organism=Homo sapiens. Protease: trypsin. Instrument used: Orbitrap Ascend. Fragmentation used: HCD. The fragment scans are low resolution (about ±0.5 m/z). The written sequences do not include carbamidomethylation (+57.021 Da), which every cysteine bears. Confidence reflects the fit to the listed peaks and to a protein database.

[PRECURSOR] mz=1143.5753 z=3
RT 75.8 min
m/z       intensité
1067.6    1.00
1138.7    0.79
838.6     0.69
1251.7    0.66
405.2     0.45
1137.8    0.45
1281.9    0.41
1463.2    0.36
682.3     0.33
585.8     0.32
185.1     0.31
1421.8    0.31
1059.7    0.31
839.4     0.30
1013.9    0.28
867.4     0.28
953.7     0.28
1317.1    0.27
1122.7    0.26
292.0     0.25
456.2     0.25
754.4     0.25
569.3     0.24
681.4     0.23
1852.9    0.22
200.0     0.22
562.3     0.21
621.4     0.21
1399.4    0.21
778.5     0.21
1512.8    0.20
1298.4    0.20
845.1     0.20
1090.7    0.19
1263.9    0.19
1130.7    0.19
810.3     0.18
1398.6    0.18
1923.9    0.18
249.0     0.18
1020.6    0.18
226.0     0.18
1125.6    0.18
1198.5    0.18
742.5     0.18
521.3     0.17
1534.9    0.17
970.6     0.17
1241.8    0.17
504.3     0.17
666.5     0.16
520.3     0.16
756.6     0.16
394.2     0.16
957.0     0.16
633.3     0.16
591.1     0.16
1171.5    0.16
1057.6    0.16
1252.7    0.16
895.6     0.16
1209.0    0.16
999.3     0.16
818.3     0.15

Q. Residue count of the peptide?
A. 32 residues.

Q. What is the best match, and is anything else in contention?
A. LYQVEYAMEAIGHAGTCLGILANDGVLLAAER[+10.0083] [0.99]

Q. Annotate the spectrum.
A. y1 (185.1), a2 (249.0), b3 (405.2), y4 (456.2), b4 (504.3), y5 (569.3), b5 (633.3), y6 (682.3), y8 (838.6), y8 13C (839.4), b7 (867.4), y19-H2O++ or y9 (953.7), y21++ (1059.7), y10 (1067.6), prec-H2O+++ (1137.8), y11 (1138.7), b10 (1198.5), y12 (1251.7), y12 13C (1252.7), y25++ (1281.9), y26++ (1317.1), y27++ (1398.6), y14 (1421.8), y28++ (1463.2), y29++ (1512.8), y15 (1534.9), y18 (1852.9), y19 (1923.9)